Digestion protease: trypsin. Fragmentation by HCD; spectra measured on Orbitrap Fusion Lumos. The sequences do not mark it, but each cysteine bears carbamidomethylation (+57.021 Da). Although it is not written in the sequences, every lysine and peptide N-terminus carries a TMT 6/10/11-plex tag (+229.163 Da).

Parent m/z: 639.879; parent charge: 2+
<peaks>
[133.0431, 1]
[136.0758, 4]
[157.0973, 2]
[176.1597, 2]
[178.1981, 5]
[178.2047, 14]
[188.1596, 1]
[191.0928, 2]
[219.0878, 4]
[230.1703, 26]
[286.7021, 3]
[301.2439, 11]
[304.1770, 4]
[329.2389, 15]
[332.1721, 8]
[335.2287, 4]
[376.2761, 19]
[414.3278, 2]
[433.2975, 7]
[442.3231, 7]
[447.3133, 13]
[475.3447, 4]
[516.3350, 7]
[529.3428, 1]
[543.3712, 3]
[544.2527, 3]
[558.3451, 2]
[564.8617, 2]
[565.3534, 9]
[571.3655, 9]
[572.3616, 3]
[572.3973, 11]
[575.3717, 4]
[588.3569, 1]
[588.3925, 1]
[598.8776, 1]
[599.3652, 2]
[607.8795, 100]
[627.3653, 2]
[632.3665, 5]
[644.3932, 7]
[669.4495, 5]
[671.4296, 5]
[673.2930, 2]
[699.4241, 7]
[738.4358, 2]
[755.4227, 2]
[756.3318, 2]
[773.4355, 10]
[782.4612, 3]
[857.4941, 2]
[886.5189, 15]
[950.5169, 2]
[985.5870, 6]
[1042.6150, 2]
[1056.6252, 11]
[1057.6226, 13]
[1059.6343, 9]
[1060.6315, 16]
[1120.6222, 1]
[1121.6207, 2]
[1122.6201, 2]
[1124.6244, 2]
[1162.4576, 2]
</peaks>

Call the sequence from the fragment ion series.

Neutral precursor mass: 1277.743 Da, from m/z 639.879 at charge 2+.

Take water plus a proton (19.018) as the start and read the y series from the C-terminus:
y1 376.2761: +357.2583 = K(+229.16)
y2 433.2975: +57.0214 = G
y ion 950.5169: +517.2194 = residues not identified by this step
Delta (MH+ - last y): 328.23 = V with the terminal +229.16

b series | from N-terminus | start H+ (1.007):
b1 329.2389: +328.2316 = V with the terminal +229.16
b2 442.3231: +113.0842 = L/I
b3 571.3655: +129.0424 = E
b4 699.4241: +128.0586 = Q
Between the last b ion and the whole peptide (MH+ - H2O): 561.32 = residues not identified by this step

Joining the ladders at b 699.4241 and y 433.2975: 147.04 = M(+15.99)

Calculated mass 1277.742 Da; matched peptide VIEQM(+15.99)GK. Caveat: nothing in these steps tells L from I.

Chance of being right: 99%
Peaks accounted for:
whole tag	230.17
a1	301.24
b1	329.24
y1	376.28
a2	414.33
y2	433.30
b2	442.32
y3-64	516.34
a3	543.37
b3	571.37
precursor-64^2	607.88
y4-64	644.39
a4	671.43
b4	699.42
y5-64	773.44
b5-64	782.46
y6-64	886.52
y6	950.52